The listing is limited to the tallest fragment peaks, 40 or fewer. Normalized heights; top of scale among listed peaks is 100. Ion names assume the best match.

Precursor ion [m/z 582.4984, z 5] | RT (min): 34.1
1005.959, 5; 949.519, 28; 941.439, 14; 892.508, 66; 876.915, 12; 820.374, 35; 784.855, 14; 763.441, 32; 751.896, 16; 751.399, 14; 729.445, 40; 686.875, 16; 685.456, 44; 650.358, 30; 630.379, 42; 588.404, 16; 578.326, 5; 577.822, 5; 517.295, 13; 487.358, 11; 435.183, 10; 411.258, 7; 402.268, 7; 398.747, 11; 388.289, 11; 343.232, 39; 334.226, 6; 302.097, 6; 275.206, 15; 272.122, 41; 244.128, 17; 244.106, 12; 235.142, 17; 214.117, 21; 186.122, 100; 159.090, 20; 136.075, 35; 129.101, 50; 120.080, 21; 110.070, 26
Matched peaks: 275.206 y2 +KK, 388.289 y3 +I, 487.358 y4 +V, 588.404 y5 +T, 685.456 y6 +P, 343.232 y6^2, 214.117 b2 +NV, 129.101 y1-H2O, 334.226 y6-H2O^2, 398.747 y7-H2O^2, 186.122 a2, 244.128 internal TAA, 302.097 internal ADD, 411.258 internal PTVI, 110.070 imm(H), 136.075 imm(Y)
Proposed sequence: NVADDYIHTAAC(+57.02)LHSLALEEPTVIKK
Conf.: 0.60
Neutral mass: 2907.456 Da

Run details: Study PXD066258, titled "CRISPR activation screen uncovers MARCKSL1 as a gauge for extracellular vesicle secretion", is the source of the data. The sample originates from Homo sapiens. The protease used was trypsin. Spectra were acquired by HCD fragmentation.